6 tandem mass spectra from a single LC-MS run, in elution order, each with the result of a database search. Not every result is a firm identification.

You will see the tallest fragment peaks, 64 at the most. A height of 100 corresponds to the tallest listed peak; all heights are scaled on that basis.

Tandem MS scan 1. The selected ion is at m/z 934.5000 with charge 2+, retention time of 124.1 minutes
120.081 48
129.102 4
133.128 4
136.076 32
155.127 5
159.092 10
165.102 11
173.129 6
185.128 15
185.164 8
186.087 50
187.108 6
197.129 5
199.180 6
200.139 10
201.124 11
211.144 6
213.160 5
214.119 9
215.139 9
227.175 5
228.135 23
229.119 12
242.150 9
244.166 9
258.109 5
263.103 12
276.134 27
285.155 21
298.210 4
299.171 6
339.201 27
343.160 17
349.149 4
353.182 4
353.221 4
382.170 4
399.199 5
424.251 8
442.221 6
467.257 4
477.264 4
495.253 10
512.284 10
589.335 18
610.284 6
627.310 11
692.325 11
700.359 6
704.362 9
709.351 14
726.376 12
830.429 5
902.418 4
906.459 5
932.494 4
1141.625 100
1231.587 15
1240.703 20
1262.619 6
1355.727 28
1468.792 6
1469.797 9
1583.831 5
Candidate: ANVNLDVPLQVDFPTPK isolated at M+1
Confidence: 0.90
Identified fragments: F immonium (120.081) | y1-H2O (129.102) | b2 (186.087) | internal VP (197.129) | internal NL-CO (200.139) | internal LD-CO (201.124) | internal PL (211.144) | internal NV (214.119) | internal NL (228.135) | internal LD (229.119) | internal LQ (242.150) | y2 (244.166) | internal DF (263.103) | b3 (285.155) | internal PLQ (339.201) | internal NLD (343.160) | b4-NH3 (382.170) | b4 (399.199) | y4-H2O (424.251) | b5-NH3 (495.253) | b5 (512.284) | y5 (589.335) | b6-NH3 (610.284) | b6 (627.310) | y6 (704.362) | b7-NH3 (709.351) | b7 (726.376) | y10 (1141.625) | y11 (1240.703) | y12 (1355.727) | y13 (1468.792) | y13 isotope (1469.797)

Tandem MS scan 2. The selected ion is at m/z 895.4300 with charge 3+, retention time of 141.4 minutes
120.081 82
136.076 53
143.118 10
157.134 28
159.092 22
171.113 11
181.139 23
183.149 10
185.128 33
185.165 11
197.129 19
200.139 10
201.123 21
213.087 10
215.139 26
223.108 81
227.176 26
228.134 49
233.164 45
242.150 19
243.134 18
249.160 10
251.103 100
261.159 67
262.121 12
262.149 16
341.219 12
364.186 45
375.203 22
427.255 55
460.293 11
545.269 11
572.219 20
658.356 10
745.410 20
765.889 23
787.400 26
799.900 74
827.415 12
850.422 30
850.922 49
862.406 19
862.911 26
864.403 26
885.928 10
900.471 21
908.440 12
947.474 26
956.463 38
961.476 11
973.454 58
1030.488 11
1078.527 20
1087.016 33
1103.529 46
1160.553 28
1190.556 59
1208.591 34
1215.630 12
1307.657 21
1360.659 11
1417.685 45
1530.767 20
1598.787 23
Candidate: SYLFNIMDTPGHVNFSDEVTAGLR isolated at M+1
Confidence: 0.90
Identified fragments: F immonium (120.081) | Y immonium (136.076) | a2 (223.108) | internal AGL (242.150) | b2 (251.103) | b3 (364.186) | internal LFN (375.203) | y7 (745.410) | y15++ (799.900) | y16++ (850.422) | y16++ isotope (850.922) | y9 (947.474) | y18++ (973.454) | y20++ (1087.016) | y21++ (1160.553) | y11 (1208.591) | y12 (1307.657) | y15 (1598.787)

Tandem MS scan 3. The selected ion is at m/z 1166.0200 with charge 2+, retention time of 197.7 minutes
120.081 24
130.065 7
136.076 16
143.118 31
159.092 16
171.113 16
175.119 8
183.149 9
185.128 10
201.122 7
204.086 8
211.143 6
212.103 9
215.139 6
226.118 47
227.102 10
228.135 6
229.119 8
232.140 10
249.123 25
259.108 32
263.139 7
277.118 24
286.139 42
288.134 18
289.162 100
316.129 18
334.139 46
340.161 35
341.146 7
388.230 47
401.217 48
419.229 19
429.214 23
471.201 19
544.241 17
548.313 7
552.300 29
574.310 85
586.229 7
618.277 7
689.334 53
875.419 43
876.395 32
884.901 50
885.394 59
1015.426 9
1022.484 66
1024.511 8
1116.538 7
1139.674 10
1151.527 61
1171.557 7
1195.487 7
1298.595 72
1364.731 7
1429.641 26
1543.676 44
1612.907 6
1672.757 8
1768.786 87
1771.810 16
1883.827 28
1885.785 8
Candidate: EFGIDPQNMFEFWDWVGGR isolated at M+1
Confidence: 0.90
Identified fragments: F immonium (120.081) | internal GI-CO (143.118) | W immonium (159.092) | internal GI (171.113) | y1 (175.119) | internal ID-CO (201.122) | internal PQ (226.118) | internal ID (229.119) | y2 (232.140) | a2 (249.123) | b2-H2O (259.108) | b2 (277.118) | internal GID (286.139) | y3 (289.162) | b3-H2O (316.129) | b3 (334.139) | internal PQN (340.161) | internal DPQ (341.146) | y4 (388.230) | b4-H2O (429.214) | internal PQNM (471.201) | b5-H2O (544.241) | y5 (574.310) | y6 (689.334) | y7 (875.419) | y14++ (884.901) | b9-NH3 (1015.426) | y8 (1022.484) | y9 (1151.527) | y10 (1298.595) | y11 (1429.641) | y12 (1543.676) | y14 (1768.786) | y15 (1883.827)

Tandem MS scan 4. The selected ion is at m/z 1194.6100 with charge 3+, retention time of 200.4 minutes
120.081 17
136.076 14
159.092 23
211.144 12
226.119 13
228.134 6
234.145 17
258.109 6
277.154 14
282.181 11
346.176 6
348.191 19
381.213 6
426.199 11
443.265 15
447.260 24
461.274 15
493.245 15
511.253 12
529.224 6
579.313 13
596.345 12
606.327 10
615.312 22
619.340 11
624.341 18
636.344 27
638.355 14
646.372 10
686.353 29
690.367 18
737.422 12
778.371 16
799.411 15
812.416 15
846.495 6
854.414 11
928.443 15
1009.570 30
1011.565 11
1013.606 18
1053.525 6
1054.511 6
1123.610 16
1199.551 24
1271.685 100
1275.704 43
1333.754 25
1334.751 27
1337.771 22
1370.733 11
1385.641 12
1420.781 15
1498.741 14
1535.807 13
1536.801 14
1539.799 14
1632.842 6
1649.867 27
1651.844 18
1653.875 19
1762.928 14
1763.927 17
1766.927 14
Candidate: LGGDNTQLEAAEWLGLLGDEQVPQAESILDALSK isolated at M+1
Confidence: 0.90
Identified fragments: W immonium (159.092) | b3 (228.134) | y2 (234.145) | internal PQAE (426.199) | y11-NH3++ (579.313) | y12++ (636.344) | y6 (646.372) | y8 (846.495) | b9 (928.443) | b12 (1199.551) | y12 (1271.685) | y13 (1370.733) | b13 (1385.641) | b14 (1498.741) | b17-H2O (1763.927)

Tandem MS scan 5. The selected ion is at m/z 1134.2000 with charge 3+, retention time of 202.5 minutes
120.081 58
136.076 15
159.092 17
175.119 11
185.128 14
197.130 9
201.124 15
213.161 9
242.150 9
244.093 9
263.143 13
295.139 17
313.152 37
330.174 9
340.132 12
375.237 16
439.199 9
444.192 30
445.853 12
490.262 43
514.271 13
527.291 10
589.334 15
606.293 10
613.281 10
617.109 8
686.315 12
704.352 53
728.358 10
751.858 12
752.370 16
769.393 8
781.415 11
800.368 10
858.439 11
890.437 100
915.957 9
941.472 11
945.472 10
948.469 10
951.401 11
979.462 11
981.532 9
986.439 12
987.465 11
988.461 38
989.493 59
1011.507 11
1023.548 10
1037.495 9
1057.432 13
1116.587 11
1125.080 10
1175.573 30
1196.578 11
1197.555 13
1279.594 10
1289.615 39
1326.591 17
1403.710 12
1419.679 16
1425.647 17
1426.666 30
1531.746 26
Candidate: FSGTNVETDFVEVPSQMLENWVWDVDSLR isolated at M+1
Confidence: 0.50
Could also be: FSGTNVETDFVEVPSQ[+0.9840]MLENWVWDVDSLR, probability 0.40
Either deamidation, or the instrument picked a heavier isotope.
Identified fragments (top candidate): F immonium (120.081) | W immonium (159.092) | y1 (175.119) | internal VP (197.130) | internal SL (201.124) | internal EN (244.093) | internal PSQ-H2O (295.139) | internal PSQ (313.152) | y3 (375.237) | internal PSQM (444.192) | y4 (490.262) | y5 (589.334) | b6 (606.293) | internal PSQMLE (686.315) | y6 (704.352) | y7 (890.437) | b9 (951.401) | y16-NH3++ (979.462) | y8 (989.493) | y17++ (1037.495) | y9 (1175.573) | b11 (1197.555) | y10 (1289.615) | b12 (1326.591) | b13 (1425.647) | y12 (1531.746)

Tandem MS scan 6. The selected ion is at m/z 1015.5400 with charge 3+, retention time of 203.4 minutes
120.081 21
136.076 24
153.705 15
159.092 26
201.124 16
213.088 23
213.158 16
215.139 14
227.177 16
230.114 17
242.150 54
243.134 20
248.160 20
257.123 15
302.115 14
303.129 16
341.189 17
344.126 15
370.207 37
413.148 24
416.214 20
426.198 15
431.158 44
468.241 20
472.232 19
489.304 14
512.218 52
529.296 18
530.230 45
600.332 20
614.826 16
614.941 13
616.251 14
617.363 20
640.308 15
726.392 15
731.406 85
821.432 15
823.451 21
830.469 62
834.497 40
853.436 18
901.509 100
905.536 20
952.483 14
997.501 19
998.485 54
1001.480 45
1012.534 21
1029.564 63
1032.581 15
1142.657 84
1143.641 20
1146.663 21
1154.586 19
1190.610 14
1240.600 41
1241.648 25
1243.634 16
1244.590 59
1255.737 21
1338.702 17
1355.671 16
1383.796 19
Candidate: ETMSVSLNQTVTQLQQLLQAVNQQLTK isolated at M+1
Confidence: 0.65
Could also be: ETMSVSLN[+0.9840]QTVTQLQQLLQAVNQQLTK, probability 0.10; ETMSVSLNQTVTQ[+0.9840]LQQLLQAVNQQLTK, probability 0.05; ETMSVSLNQ[+0.9840]TVTQLQQLLQAVNQQLTK, probability 0.05
Identified fragments (top candidate): b2-H2O (213.088) | y2 (248.160) | b3-H2O (344.126) | internal QLQ (370.207) | b4-H2O (431.158) | y4 (489.304) | b5-H2O (530.230) | y5-NH3 (600.332) | y5 (617.363) | y6 (731.406) | y7 (830.469) | y8 (901.509) | y9-NH3 (1012.534) | y9 (1029.564) | y10 (1142.657) | y11 (1255.737) | y12 (1383.796)

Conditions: The sample analysed here came from Homo sapiens. Sample details: strain: RPE-1; material: cells. Proteins were subjected to digestion with trypsin. Note that fragmentation was by HCD.